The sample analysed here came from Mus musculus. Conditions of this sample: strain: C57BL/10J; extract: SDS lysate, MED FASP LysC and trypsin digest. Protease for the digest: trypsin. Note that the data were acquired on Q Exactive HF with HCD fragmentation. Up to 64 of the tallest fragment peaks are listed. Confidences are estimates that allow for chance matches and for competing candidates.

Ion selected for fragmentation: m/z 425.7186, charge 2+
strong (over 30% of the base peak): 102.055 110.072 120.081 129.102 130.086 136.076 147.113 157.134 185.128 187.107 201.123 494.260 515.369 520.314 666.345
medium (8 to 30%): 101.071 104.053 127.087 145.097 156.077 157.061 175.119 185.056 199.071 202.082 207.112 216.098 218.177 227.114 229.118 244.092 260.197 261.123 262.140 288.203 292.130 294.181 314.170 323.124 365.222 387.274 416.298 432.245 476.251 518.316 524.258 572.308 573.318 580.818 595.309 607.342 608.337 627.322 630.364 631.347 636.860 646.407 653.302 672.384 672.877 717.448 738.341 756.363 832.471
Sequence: NELEAFK
Conf.: secure
Mods: none | Chemical formula: C38H59N9O13 | Theoretical neutral mass: 849.4232 Da | Error: -0.7 ppm | Share of listed intensity explained: 29% | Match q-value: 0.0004 | Source protein: Hsp90 co-chaperone Cdc37-like 1 (Cdc37l1, Q9CZP7) | Observed mass: 849.423 Da | Order taken from the database: N1-E2
What each peak is:
ion	m/z
immonium E	102.055
immonium F	120.081
y1-18	129.102
y1-17	130.086
y1	147.113
a2	216.098
b2	244.092
y2	294.181
LEA internal	314.170
y3	365.222
y4-18	476.251
y4	494.260
y5	607.342
Probable co-eluting peptide: VEEAGRQVDAMVLRK (4+, m/z 425.98): b2 229.118, y3 416.298, y4 515.369, y5 646.407, y6 717.448, y7 832.471